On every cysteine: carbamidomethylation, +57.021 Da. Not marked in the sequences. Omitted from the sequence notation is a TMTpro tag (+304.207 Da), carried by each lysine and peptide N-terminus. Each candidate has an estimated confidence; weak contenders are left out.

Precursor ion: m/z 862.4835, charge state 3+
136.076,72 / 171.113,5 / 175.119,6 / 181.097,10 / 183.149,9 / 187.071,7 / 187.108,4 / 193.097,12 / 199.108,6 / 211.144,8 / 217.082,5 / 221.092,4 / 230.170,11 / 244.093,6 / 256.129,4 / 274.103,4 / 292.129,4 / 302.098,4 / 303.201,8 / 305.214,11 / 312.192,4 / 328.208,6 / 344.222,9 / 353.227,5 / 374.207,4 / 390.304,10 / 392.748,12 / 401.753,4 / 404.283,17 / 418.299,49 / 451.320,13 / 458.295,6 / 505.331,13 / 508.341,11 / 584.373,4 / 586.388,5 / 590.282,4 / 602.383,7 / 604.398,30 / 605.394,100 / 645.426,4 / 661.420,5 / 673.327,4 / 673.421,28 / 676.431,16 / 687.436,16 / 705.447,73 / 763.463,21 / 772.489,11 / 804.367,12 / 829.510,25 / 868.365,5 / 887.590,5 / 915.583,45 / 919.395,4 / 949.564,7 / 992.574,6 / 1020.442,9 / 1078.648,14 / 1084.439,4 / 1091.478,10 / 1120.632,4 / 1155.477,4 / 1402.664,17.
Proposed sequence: VTVTPIYTDGEGVSVSAPGK
Match confidence: 99%
Could also be: none close
Molecular formula: C103[13C]14H191N23[15N]4O37
Monoisotopic mass: 2584.4245 Da
Error: +1.6 ppm
Backbone bonds with an ion: 12 of 19
Species: Homo sapiens
Observed mass: 2584.429 Da
Order taken from the database: P5-I6, T8-V13, S14-V15
Labelled peaks:
136.076,72 (imm Y) / 171.113,5 (int. TP-28) / 175.119,6 (unassigned) / 181.097,10 (int. TP-18) / 183.149,9 (int. PI-28) / 187.071,7 (int. GE) / 187.108,4 (int. VS) / 193.097,12 (unassigned) / 199.108,6 (int. TP) / 211.144,8 (int. PI) / 217.082,5 (int. TD) / 221.092,4 (unassigned) / 230.170,11 (unassigned) / 244.093,6 (int. GEG) / 256.129,4 (int. SAP) / 274.103,4 (int. TDG) / 292.129,4 (unassigned) / 302.098,4 (int. DGE) / 303.201,8 (y(3)^2) / 305.214,11 (cleaved tag) / 312.192,4 (int. TPI) / 328.208,6 (unassigned) / 344.222,9 (unassigned) / 353.227,5 (unassigned) / 374.207,4 (int. PIY) / 390.304,10 (unassigned) / 392.748,12 (unassigned) / 401.753,4 (unassigned) / 404.283,17 (b(1)) / 418.299,49 (unassigned) / 451.320,13 (y(1)) / 458.295,6 (unassigned) / 505.331,13 (b(2)) / 508.341,11 (y(2)) / 584.373,4 (unassigned) / 586.388,5 (b(3)-18) / 590.282,4 (int. PIYTD) / 602.383,7 (unassigned) / 604.398,30 (b(3)) / 605.394,100 (y(3)) / 645.426,4 (unassigned) / 661.420,5 (unassigned) / 673.327,4 (unassigned) / 673.421,28 (unassigned) / 676.431,16 (y(4)) / 687.436,16 (b(4)-18) / 705.447,73 (b(4)) / 763.463,21 (y(5)) / 772.489,11 (unassigned) / 804.367,12 (unassigned) / 829.510,25 (unassigned) / 868.365,5 (unassigned) / 887.590,5 (a(6)) / 915.583,45 (b(6)) / 919.395,4 (unassigned) / 949.564,7 (y(7)) / 992.574,6 (unassigned) / 1020.442,9 (unassigned) / 1078.648,14 (b(7)) / 1084.439,4 (unassigned) / 1091.478,10 (unassigned) / 1120.632,4 (unassigned) / 1155.477,4 (unassigned) / 1402.664,17 (unassigned).
Further peaks fit a co-eluting peptide: IPSAVGYQPTLATDMGTM[+15.9949]QER/3 at m/z 862.77, with y(1) 175.119; b(3) 602.383; b(4) 673.421; b(5) 772.489; b(6) 829.510; y(7) 868.365; b(7) 992.574; y(9) 1084.439; b(8) 1120.632; y(10) 1155.477

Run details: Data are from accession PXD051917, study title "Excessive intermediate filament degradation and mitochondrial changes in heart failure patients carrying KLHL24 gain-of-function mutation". Sample origin: Homo sapiens. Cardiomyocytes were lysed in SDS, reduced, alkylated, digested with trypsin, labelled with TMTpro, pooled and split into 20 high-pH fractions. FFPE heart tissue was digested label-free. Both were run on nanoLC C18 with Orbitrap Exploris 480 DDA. Proteins were cut into peptides with trypsin. Acquisition details: instrument Orbitrap Exploris 480, fragmentation HCD.